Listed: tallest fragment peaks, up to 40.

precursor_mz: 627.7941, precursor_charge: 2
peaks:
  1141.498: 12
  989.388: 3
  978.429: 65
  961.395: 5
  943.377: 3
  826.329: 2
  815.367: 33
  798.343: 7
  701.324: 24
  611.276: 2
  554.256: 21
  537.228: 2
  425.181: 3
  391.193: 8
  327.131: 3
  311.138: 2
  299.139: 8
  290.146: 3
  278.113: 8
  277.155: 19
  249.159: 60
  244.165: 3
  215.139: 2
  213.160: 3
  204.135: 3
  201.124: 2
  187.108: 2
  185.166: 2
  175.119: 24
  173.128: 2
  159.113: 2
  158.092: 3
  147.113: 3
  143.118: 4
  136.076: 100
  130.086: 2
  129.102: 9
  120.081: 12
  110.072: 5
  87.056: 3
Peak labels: N immonium (87.056) | F immonium (120.081) | Y immonium (136.076) | y1-NH3 (158.092) | y1 (175.119) | a2 (249.159) | b2 (277.155) | internal YN (278.113) | y2 (290.146) | internal YY-CO (299.139) | internal FY (311.138) | internal YY (327.131) | y3 (391.193) | internal YNF (425.181) | b4 (554.256) | b5 (701.324) | y6-NH3 (798.343) | y6 (815.367) | y7-NH3 (961.395) | y7 (978.429) | y8 (1141.498)
Proposed peptide: LYYNFYTDR (99%)
Modifications: none
Chemical formula: C60H79N13O17
Precursor error: +1.6 ppm

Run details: Species in the dataset: Anaerostipes caccae and Pseudoramibacter alactolyticus. Conditions of this sample: material: cells; time: mid-exponential phase. Digestion of the proteins employed trypsin. For these measurements the instrument was Q Exactive and fragmentation was done by HCD.